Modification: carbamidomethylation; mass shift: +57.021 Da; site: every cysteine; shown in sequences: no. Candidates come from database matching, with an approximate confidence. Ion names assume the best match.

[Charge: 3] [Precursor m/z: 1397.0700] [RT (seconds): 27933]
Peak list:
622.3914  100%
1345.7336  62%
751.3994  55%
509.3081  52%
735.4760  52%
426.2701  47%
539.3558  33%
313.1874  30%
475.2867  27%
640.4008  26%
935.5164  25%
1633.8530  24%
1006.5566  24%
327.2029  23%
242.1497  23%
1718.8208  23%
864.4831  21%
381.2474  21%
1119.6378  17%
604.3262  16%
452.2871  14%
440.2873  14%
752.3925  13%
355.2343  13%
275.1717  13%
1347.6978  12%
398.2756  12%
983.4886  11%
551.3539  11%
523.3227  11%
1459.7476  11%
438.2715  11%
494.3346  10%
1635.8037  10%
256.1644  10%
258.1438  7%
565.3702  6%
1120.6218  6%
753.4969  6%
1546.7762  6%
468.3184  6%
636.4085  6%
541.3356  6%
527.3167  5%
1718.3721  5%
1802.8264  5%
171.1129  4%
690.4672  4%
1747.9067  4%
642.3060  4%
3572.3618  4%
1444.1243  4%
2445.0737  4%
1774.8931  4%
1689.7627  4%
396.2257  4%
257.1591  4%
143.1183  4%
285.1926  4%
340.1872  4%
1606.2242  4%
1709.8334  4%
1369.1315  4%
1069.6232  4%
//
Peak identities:
275.1717	y2
475.2867	y4
604.3262	y5
751.3994	y6
864.4831	y7
935.5164	y8
1006.5566	y9
1119.6378	y10
1345.7336	y12
1633.8530	y15
1774.8931	y32^2
171.1129	b2
242.1497	b3
313.1874	b4
426.2701	b5
539.3558	b6
640.4008	b7
257.1591	y2-18
258.1438	y2-17
1709.8334	y31-17^2
622.3914	b7-18
735.4760	b8-18
143.1183	a2
285.1926	a4
398.2756	a5
256.1644	int AAL
340.1872	int IPE
355.2343	int VAAL
642.3060	int PEAEKS
Potential peptides:
* AVAALLTIPEAEKSPLMSEFQSQISSNPELAAIFESIQK picked at isotope +1 | 0.90
PTMs: none; Explained intensity: 66%; From protein: Cullin-associated NEDD8-dissociated protein 1 (CAND1, Q86VP6); Protein's organism: Homo sapiens; Residues whose order the peaks leave open: A1-V2, I8-I24, S25-N27, P28-E29, S36-I37, Q38-K39

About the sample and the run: The sample originates from Homo sapiens. Cleavage enzyme: trypsin. Ion dissociation was performed by HCD.